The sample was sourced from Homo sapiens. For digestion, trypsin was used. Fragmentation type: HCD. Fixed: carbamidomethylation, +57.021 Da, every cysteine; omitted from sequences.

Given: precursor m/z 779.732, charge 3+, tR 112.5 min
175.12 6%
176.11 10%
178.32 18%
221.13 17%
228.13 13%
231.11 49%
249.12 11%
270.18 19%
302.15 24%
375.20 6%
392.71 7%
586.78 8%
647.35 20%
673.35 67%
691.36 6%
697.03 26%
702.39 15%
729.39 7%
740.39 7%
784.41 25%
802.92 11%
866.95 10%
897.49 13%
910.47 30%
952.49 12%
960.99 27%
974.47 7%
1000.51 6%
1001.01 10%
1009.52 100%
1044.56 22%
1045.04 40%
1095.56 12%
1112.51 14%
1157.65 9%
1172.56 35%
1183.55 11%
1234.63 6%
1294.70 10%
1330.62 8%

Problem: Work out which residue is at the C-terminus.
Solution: It is arginine (R).

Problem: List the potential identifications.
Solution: FTAPTSQFYHLFLHGNSLTR
Certainty: confident, 99%
Other contenders: none found

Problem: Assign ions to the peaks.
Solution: y1 (175.12); y6 (647.35); y7 (784.41); y7++ (392.71); y8 (897.49); y9 (1044.56); y10 (1157.65); y11 (1294.70); y12++ (729.39); y13++ (802.92); y14++ (866.95); y15++ (910.47); y16++ (960.99); y17++ (1009.52); y17+++ (673.35); y18++ (1045.04); y18+++ (697.03); y19++ (1095.56); b2 (249.12); y16-NH3++ (952.49); y17-H2O++ (1000.51); y17-NH3++ (1001.01); b2-H2O (231.11); b3-H2O (302.15); a2 (221.13)